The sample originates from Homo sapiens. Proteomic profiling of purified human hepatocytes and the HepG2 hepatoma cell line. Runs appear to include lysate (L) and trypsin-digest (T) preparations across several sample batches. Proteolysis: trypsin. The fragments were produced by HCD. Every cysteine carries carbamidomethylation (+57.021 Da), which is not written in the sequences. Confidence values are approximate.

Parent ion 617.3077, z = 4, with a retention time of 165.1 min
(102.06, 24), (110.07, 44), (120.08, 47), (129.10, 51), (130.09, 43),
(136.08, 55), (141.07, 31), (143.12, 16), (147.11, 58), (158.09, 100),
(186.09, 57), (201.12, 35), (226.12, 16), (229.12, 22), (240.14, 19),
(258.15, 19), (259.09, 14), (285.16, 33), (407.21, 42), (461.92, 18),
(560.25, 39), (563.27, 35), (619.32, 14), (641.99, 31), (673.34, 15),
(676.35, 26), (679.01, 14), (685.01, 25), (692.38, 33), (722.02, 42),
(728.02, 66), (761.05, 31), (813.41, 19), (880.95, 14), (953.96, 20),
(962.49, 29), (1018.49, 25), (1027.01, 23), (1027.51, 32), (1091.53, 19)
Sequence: NAVEEYVYDFRDRLGTVYEK
Certainty: highly likely, 90%
PTMs: none
Monoisotopic mass: 2465.1863 Da
Intensity explained: 71%
Bond coverage: 7 of 19
Order not fixed by the main ion series: N1-A2, V7-D9, F10-E19
Matched peaks:
(102.06, 24) imm E, (110.07, 44) ?, (120.08, 47) imm F, (129.10, 51) y1-18, (130.09, 43) y1-17,
(136.08, 55) imm Y, (141.07, 31) ?, (143.12, 16) ?, (147.11, 58) y1, (158.09, 100) a2,
(186.09, 57) b2, (201.12, 35) int TV, (226.12, 16) ?, (229.12, 22) int VE, (240.14, 19) ?,
(258.15, 19) y2-18, (259.09, 14) int EE, (285.16, 33) b3, (407.21, 42) ?, (461.92, 18) y11(3+),
(560.25, 39) ?, (563.27, 35) ?, (619.32, 14) ?, (641.99, 31) y15(3+), (673.34, 15) ?,
(676.35, 26) ?, (679.01, 14) ?, (685.01, 25) y16(3+), (692.38, 33) y11(2+), (722.02, 42) ?,
(728.02, 66) y17(3+), (761.05, 31) y18(3+), (813.41, 19) ?, (880.95, 14) y14(2+), (953.96, 20) y15-17(2+),
(962.49, 29) y15(2+), (1018.49, 25) y16-17(2+), (1027.01, 23) y16(2+), (1027.51, 32) y16(2+) M+1, (1091.53, 19) y17(2+)